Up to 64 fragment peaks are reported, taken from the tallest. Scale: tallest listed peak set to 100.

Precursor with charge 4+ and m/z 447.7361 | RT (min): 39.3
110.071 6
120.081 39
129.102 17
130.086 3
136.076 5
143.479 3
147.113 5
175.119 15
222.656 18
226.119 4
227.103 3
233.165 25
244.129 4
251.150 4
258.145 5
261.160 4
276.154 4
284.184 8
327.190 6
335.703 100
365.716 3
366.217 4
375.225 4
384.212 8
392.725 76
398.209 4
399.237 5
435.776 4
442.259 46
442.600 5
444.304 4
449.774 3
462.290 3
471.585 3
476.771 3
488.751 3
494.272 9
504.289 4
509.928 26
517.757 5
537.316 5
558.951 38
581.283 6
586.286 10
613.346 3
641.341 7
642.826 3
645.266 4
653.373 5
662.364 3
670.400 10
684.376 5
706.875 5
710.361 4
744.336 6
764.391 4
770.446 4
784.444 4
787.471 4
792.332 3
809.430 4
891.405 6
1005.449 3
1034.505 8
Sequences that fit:
  LFDKIHC(triox)VNPEIRR 0.90
Calculated mass: 1786.9148 Da
Share of listed intensity explained: 75%
Backbone bonds with an ion: 11 of 13
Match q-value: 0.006
Protein: Chromosome condensation protein dpy-27 (dpy-27, P48996)
Taxon: Caenorhabditis elegans
Order taken from the database: P10-E11, I12-R13
Assigned peaks:
110.071 6 immonium H
120.081 39 immonium F
129.102 17 ?
130.086 3 ?
136.076 5 ?
143.479 3 ?
147.113 5 ?
175.119 15 y1
222.656 18 y3^2
226.119 4 ?
227.103 3 int PE
233.165 25 a2
244.129 4 b4-NH3^2
251.150 4 int IH
258.145 5 ?
261.160 4 b2
276.154 4 ?
284.184 8 ?
327.190 6 y5-NH3^2
335.703 100 y5^2
365.716 3 ?
366.217 4 ?
375.225 4 ?
384.212 8 y6-NH3^2
392.725 76 y6^2
398.209 4 ?
399.237 5 int EIR
435.776 4 ?
442.259 46 y7^2
442.600 5 ?
444.304 4 y3
449.774 3 ?
462.290 3 ?
471.585 3 y11^3
476.771 3 ?
488.751 3 ?
494.272 9 int DKIH
504.289 4 ?
509.928 26 y12^3
517.757 5 y8^2
537.316 5 ?
558.951 38 y13^3
581.283 6 ?
586.286 10 y9^2
613.346 3 ?
641.341 7 ?
642.826 3 y10^2
645.266 4 ?
653.373 5 y5-NH3
662.364 3 ?
670.400 10 y5
684.376 5 ?
706.875 5 y11^2
710.361 4 ?
744.336 6 ?
764.391 4 y12^2
770.446 4 ?
784.444 4 y6
787.471 4 ?
792.332 3 ?
809.430 4 ?
891.405 6 ?
1005.449 3 ?
1034.505 8 y8

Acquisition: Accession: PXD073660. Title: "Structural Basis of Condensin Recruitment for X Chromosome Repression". Species sampled: Caenorhabditis elegans. Experimental condition: treatment: BS3 cross-linking; dose: 0.5 mM BS3; extract: in-gel trypsin digest of cross-linked bands. The digesting enzyme was trypsin. The instrument used was Orbitrap Ascend.